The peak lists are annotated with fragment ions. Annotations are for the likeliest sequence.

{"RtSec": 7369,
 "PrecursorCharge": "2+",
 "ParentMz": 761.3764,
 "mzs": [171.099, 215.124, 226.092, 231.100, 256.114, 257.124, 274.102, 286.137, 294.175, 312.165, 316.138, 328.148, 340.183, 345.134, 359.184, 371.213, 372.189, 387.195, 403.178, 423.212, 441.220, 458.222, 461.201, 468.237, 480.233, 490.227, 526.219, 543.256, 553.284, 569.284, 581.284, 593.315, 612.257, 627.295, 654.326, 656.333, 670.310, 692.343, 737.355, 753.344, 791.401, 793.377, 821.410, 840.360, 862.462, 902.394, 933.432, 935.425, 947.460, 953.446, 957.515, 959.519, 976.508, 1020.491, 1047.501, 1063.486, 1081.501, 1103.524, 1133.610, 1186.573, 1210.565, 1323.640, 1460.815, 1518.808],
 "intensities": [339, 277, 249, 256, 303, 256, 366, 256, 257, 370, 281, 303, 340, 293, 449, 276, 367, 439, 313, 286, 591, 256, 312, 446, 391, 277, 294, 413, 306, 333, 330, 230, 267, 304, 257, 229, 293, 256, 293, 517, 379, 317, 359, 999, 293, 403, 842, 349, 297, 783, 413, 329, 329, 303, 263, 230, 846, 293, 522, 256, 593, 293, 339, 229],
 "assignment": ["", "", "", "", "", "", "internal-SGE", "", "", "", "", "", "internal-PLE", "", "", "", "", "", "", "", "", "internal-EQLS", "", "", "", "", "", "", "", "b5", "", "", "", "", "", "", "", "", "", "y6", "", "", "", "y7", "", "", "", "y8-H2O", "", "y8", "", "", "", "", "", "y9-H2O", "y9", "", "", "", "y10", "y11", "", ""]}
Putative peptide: TPLEQLSGENFMR, probability 0.50; alternatively TPIEQLSGENFMR, probability 0.50
Precursor neutral mass: 1520.738 Da

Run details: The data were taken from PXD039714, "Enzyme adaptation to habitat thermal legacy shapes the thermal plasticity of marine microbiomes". Experimental condition: organism: marine sediment microbial community; material: marine sediment proteome. Cleavage enzyme: trypsin. Spectrometer: TripleTOF 5600.